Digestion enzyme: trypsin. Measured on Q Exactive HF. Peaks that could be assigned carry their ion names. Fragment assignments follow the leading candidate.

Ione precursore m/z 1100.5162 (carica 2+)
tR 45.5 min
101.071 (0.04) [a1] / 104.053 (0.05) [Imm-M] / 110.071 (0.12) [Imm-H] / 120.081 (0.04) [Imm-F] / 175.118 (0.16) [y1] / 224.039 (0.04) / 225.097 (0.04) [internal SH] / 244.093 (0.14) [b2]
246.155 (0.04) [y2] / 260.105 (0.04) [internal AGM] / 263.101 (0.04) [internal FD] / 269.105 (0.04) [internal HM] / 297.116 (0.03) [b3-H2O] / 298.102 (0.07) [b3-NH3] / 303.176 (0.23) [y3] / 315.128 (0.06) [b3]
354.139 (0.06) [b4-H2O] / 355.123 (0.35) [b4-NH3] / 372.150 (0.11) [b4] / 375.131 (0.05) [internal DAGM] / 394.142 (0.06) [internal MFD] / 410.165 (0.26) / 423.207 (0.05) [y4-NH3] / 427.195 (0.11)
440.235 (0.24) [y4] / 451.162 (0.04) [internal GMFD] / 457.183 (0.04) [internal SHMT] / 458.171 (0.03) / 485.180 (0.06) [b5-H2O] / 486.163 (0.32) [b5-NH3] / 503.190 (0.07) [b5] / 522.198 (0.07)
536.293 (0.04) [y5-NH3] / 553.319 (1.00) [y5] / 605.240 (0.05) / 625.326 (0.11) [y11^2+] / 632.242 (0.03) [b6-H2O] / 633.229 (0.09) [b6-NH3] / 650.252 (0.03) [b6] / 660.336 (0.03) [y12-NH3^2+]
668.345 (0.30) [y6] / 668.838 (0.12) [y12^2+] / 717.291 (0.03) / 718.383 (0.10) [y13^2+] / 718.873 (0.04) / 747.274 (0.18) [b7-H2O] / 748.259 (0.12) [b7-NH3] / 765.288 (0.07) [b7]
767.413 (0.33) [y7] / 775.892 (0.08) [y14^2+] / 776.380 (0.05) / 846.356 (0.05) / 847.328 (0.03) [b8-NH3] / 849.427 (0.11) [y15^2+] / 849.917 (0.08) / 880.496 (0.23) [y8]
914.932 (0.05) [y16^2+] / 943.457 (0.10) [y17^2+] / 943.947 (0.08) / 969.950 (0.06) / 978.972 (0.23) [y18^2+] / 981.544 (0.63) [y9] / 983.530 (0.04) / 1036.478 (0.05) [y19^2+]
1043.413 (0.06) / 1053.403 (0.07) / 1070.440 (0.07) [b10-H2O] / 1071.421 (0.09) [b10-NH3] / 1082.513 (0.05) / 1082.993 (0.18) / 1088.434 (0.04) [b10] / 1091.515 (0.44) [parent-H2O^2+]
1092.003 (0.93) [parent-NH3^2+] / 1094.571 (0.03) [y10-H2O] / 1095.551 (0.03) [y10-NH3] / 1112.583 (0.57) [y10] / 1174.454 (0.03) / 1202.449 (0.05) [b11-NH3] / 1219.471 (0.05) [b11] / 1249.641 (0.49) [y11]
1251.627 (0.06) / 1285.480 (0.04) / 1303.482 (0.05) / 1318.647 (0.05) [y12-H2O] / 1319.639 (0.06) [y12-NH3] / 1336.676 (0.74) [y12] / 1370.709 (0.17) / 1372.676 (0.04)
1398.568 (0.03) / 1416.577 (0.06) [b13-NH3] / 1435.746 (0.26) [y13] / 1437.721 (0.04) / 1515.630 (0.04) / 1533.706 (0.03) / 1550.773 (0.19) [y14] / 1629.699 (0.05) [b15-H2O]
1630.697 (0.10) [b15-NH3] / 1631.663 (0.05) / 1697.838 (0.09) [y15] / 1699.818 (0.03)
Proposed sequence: QDAGMFDVSHMTIVDLHGAR, probability 0.99
Modified residues: none; Formula: C93H146N28O30S2; Calculated monoisotopic mass: 2199.0201 Da; Precursor mass error: -1.0 ppm; Explained intensity: 85%; Bonds covered: 19 of 19; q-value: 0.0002; Stretches of unproven order: none